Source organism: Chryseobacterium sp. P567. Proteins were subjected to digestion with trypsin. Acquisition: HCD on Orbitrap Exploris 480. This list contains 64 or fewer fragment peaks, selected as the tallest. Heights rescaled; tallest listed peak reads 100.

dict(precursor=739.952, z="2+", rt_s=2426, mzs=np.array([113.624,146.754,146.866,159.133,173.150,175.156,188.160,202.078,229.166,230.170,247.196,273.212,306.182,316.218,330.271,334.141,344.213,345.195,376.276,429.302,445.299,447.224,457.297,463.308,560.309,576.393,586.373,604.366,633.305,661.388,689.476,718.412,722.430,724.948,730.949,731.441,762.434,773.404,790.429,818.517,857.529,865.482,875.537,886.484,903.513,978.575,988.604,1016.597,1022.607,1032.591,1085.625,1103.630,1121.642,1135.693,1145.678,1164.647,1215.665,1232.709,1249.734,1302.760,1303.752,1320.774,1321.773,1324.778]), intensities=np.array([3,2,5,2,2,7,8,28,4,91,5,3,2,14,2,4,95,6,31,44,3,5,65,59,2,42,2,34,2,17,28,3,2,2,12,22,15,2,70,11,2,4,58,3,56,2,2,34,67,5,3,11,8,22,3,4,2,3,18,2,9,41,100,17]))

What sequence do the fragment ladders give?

Charge 2+ and m/z 739.952 put the neutral mass of the precursor at 1477.889 Da.

y series from the C-terminal end, starting value H2O + H+ (19.018):
y1 376.276: +357.258 = K(+229.16)
y2 463.308: +87.032 = S
y3 576.393: +113.085 = L/I
y4 689.476: +113.083 = L/I
y5 818.517: +129.041 = E
y6 875.537: +57.020 = G
y7 1022.607: +147.070 = F
y8 1135.693: +113.086 = L/I
How far from the last y ion to MH+? 343.20 = N with the terminal +229.16

b ions in order from the N-terminus, measured from a proton (1.007):
b1 344.213: +343.206 = N with the terminal +229.16
b2 457.297: +113.084 = L/I
b3 604.366: +147.069 = F
b4 661.388: +57.022 = G
b5 790.429: +129.041 = E
b6 903.513: +113.084 = L/I
b7 1016.597: +113.084 = L/I
b8 1103.630: +87.033 = S
Between the last b ion and the whole peptide (MH+ - H2O): 357.26 = K(+229.16)

The sequence assigned to this spectrum is (+229.16)-NIFGEIISK(+229.16), and its computed mass is 1477.891 Da. Telling L from I takes more than these masses.

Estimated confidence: very strong
Fragment ions:
| m/z | ion |
|---|---|
| 230.170 | tag ion |
| 316.218 | a1 |
| 334.141 | internal-FGE |
| 344.213 | b1 |
| 376.276 | y1 |
| 429.302 | a2 |
| 445.299 | y2-H2O |
| 447.224 | internal-IFGE |
| 457.297 | b2 |
| 463.308 | y2 |
| 576.393 | y3 |
| 604.366 | b3 |
| 661.388 | b4 |
| 689.476 | y4 |
| 730.949 | prec-H2O^2+ |
| 731.441 | prec-NH3^2+ |
| 762.434 | a5 |
| 773.404 | b5-NH3 |
| 790.429 | b5 |
| 818.517 | y5 |
| 857.529 | y6-H2O |
| 875.537 | y6 |
| 886.484 | b6-NH3 |
| 903.513 | b6 |
| 988.604 | a7 |
| 1016.597 | b7 |
| 1022.607 | y7 |
| 1085.625 | b8-H2O |
| 1103.630 | b8 |
| 1135.693 | y8 |